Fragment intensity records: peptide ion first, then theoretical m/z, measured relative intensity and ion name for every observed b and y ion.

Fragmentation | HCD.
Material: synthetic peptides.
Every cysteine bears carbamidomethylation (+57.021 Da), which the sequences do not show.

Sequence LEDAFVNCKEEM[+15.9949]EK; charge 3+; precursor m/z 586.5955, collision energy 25
peak 147.113 0.01 y(1)
peak 243.134 0.27 b(2)
peak 276.155 0.01 y(2)
peak 358.161 0.05 b(3)
peak 405.189 0.01 y(6)++
peak 423.191 0.01 y(3)
peak 429.198 0.01 b(4)
peak 485.204 0.01 y(7)++
peak 542.226 0.04 y(8)++
peak 552.233 0.01 y(4)
peak 576.266 0.01 b(5)
peak 591.760 0.09 y(9)++
peak 665.294 0.14 y(10)++
peak 675.335 0.01 b(6)
peak 681.276 0.02 y(5)
peak 700.813 0.14 y(11)++
peak 758.326 1.00 y(12)++
peak 806.337 0.01 b(13)++
peak 809.371 0.01 y(6)
peak 822.848 0.31 y(13)++
peak 969.402 0.01 y(7)
peak 1083.445 0.03 y(8)
peak 1182.513 0.01 y(9)
peak 1329.581 0.01 y(10)

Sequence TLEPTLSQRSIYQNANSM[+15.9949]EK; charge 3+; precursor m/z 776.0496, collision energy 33
peak 147.113 0.18 y(1)
peak 215.139 1.00 b(2)
peak 276.155 0.03 y(2)
peak 344.182 0.15 b(3)
peak 405.177 0.03 y(7)++
peak 423.191 0.12 y(3)
peak 510.223 0.13 y(4)
peak 624.266 0.14 y(5)
peak 695.303 0.12 y(6)
peak 728.846 0.03 y(12)++
peak 809.346 0.20 y(7)
peak 836.391 0.31 y(14)++
peak 892.933 0.17 y(15)++
peak 937.404 0.08 y(8)
peak 943.457 0.19 y(16)++
peak 991.984 0.95 y(17)++
peak 1056.505 0.20 y(18)++
peak 1100.468 0.05 y(9)
peak 1113.590 0.03 b(10)

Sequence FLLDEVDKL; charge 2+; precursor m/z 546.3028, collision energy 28
peak 132.102 0.02 y(1)
peak 260.197 0.07 y(2)
peak 261.160 0.45 b(2)
peak 374.244 0.03 b(3)
peak 375.224 0.08 y(3)
peak 416.227 0.03 y(7)++
peak 472.769 0.01 y(8)++
peak 474.292 0.05 y(4)
peak 480.755 0.01 b(8)++
peak 489.271 0.02 b(4)
peak 603.335 0.11 y(5)
peak 618.313 0.02 b(5)
peak 717.382 0.01 b(6)
peak 718.362 0.33 y(6)
peak 831.446 1.00 y(7)
peak 944.530 0.13 y(8)
peak 960.504 0.01 b(8)

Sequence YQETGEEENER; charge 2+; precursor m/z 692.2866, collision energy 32
peak 175.119 0.08 y(1)
peak 292.129 0.77 b(2)
peak 304.162 0.04 y(2)
peak 403.170 0.01 y(6)++
peak 418.204 0.11 y(3)
peak 421.172 0.17 b(3)
peak 431.680 0.01 y(7)++
peak 482.204 0.03 y(8)++
peak 522.219 0.03 b(4)
peak 546.726 0.01 y(9)++
peak 547.247 0.13 y(4)
peak 579.241 0.01 b(5)
peak 610.755 0.02 y(10)++
peak 676.290 0.22 y(5)
peak 708.284 0.01 b(6)
peak 805.332 0.09 y(6)
peak 862.354 0.45 y(7)
peak 963.401 0.60 y(8)
peak 966.369 0.01 b(8)
peak 1092.444 1.00 y(9)
peak 1220.503 0.03 y(10)

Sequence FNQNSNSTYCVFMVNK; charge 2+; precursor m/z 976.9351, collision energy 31
peak 147.113 0.16 y(1)
peak 261.156 1.00 y(2)
peak 262.119 0.38 b(2)
peak 360.224 0.52 y(3)
peak 390.177 0.16 b(3)
peak 491.265 0.57 y(4)
peak 591.252 0.04 b(5)
peak 638.333 0.64 y(5)
peak 737.401 0.13 y(6)
peak 897.432 0.27 y(7)
peak 1060.495 0.26 y(8)
peak 1161.543 0.17 y(9)
peak 1248.575 0.25 y(10)
peak 1362.618 0.13 y(11)
peak 1449.650 0.07 y(12)
peak 1563.693 0.05 y(13)

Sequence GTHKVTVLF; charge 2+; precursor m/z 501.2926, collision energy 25
peak 159.076 0.02 b(2)
peak 166.086 0.66 y(1)
peak 279.170 0.42 y(2)
peak 296.135 0.05 b(3)
peak 362.211 0.14 b(7)++
peak 378.239 0.02 y(3)
peak 418.753 1.00 b(8)++
peak 422.258 0.28 y(7)++
peak 424.230 0.04 b(4)
peak 472.782 0.03 y(8)++
peak 479.286 0.03 y(4)
peak 523.299 0.07 b(5)
peak 624.346 0.10 b(6)
peak 723.415 0.47 b(7)
peak 836.499 0.36 b(8)
peak 843.509 0.06 y(7)

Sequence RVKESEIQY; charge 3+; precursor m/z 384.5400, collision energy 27
peak 182.081 1.00 y(1)
peak 256.177 0.10 b(2)
peak 300.677 0.04 b(5)++
peak 310.140 0.02 y(2)
peak 365.198 0.33 b(6)++
peak 384.272 0.75 b(3)
peak 421.740 0.92 b(7)++
peak 485.769 0.23 b(8)++
peak 513.314 0.12 b(4)
peak 600.346 0.05 b(5)
peak 729.389 0.37 b(6)
peak 842.473 0.07 b(7)

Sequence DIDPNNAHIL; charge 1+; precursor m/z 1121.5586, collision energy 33
peak 229.118 0.03 b(2)
peak 245.186 0.06 y(2)
peak 344.145 0.08 b(3)
peak 382.245 0.83 y(3)
peak 453.282 0.15 y(4)
peak 555.241 0.05 b(5)
peak 567.325 0.09 y(5)
peak 669.284 0.11 b(6)
peak 681.368 0.03 y(6)
peak 740.321 0.63 b(7)
peak 778.421 0.96 y(7)
peak 877.380 1.00 b(8)
peak 893.448 0.04 y(8)
peak 990.464 0.30 b(9)
peak 1006.532 0.03 y(9)

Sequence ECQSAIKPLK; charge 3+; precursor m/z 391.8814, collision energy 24
peak 147.113 0.41 y(1)
peak 260.197 0.08 y(2)
peak 299.718 0.09 y(5)++
peak 335.237 0.25 y(6)++
peak 357.250 0.47 y(3)
peak 378.753 1.00 y(7)++
peak 442.782 0.40 y(8)++
peak 485.345 0.19 y(4)
peak 522.797 0.19 y(9)++
peak 598.429 0.11 y(5)
peak 756.498 0.06 y(7)

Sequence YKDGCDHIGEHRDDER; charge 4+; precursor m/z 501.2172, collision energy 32
peak 175.119 0.13 y(1)
peak 292.166 0.05 b(2)
peak 304.162 0.33 y(2)
peak 345.662 0.01 y(5)++
peak 407.193 0.02 b(3)
peak 414.191 0.35 y(6)++
peak 419.188 0.03 y(3)
peak 421.866 0.13 y(10)+++
peak 438.669 0.04 b(7)++
peak 460.208 0.03 y(11)+++
peak 478.713 0.01 y(7)++
peak 490.218 0.05 b(12)+++
peak 495.211 0.01 b(8)++
peak 507.223 0.40 y(8)++
peak 513.552 0.05 y(12)+++
peak 532.559 0.30 y(13)+++
peak 534.215 0.03 y(4)
peak 563.765 0.29 y(9)++
peak 566.902 0.02 b(14)+++
peak 570.901 1.00 y(14)+++
peak 588.243 0.02 b(10)++
peak 609.917 0.01 b(15)+++
peak 613.599 0.35 y(15)+++
peak 632.295 0.20 y(10)++
peak 689.808 0.11 y(11)++
peak 690.317 0.07 y(5)
peak 739.272 0.02 b(6)
peak 769.824 0.05 y(12)++
peak 798.334 0.08 y(13)++
peak 855.848 0.09 y(14)++
peak 876.331 0.03 b(7)

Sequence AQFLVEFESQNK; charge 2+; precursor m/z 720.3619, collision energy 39
peak 147.113 0.05 y(1)
peak 200.103 1.00 b(2)
peak 261.156 0.39 y(2)
peak 347.171 0.40 b(3)
peak 389.214 0.08 y(3)
peak 460.255 0.02 b(4)
peak 476.246 0.29 y(4)
peak 559.324 0.01 b(5)
peak 605.289 0.08 y(5)
peak 752.357 0.13 y(6)
peak 881.400 0.11 y(7)
peak 980.468 0.10 y(8)
peak 1093.552 0.04 y(9)
peak 1240.621 0.03 y(10)

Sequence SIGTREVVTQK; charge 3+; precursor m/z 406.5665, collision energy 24
peak 147.113 0.03 y(1)
peak 201.123 0.07 b(2)
peak 258.145 0.01 b(3)
peak 275.171 0.01 y(2)
peak 376.219 0.02 y(3)
peak 475.287 0.01 y(4)
peak 480.777 0.01 y(8)++
peak 509.288 1.00 y(9)++
peak 515.294 0.01 b(5)
peak 565.830 0.04 y(10)++
peak 743.405 0.03 b(7)

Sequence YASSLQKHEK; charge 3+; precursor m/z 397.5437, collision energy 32
peak 147.113 0.51 y(1)
peak 207.111 1.00 y(3)++
peak 235.108 0.11 b(2)
peak 276.155 0.18 y(2)
peak 413.214 0.62 y(3)
peak 435.246 0.46 y(7)++
peak 478.762 0.57 y(8)++
peak 514.280 0.49 y(9)++
peak 541.309 0.20 y(4)
peak 669.368 0.44 y(5)
peak 869.484 0.20 y(7)